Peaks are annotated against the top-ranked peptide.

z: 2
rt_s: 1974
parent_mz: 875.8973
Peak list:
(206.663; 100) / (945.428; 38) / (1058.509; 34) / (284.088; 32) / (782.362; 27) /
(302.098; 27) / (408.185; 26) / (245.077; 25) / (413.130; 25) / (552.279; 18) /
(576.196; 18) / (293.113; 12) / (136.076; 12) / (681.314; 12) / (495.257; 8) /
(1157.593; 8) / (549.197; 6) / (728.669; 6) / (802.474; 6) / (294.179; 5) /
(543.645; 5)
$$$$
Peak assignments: 136.076 imm. Y, 245.077 int(DE), 284.088 b3-18, 293.113 int(EY), 294.179 y2, 302.098 b3, 413.130 b4-18, 495.257 y4, 552.279 y5, 576.196 b5-18, 681.314 y6, 782.362 y7, 945.428 y8, 1058.509 y9, 1157.593 y10
Shortlist:
  EGDEYVIYTEGSNFK | 99%
Formula: C78H111N17O29 | Bonds covered: 9 of 14 | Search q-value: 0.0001 | Measured neutral mass: 1749.780 Da | Residues whose order the peaks leave open: E1-D3, E4-Y5, S12-N13, F14-K15

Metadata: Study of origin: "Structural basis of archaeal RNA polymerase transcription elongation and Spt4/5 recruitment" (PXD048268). The material is from Pyrococcus furiosus. His-tag pulldown on MagneHis beads from lysed cells, acetone precipitation, SDS-PAGE with 23 gel slices, in-gel trypsin digestion, C18 nanoLC, Q Exactive HF DDA Top30; Mascot-merged results per lane. Sample details: material: His-tag affinity eluate from cell lysate; genotype: His-tagged rpoD (RNA polymerase subunit D); treatment: pulldown bait: His-tagged RNA polymerase; time: 12 hours growth; medium: half-strength SME with yeast extract, peptone, pyruvate; setting: 95 °C, anaerobic. Digestion enzyme: trypsin. Instrument = Q Exactive HF.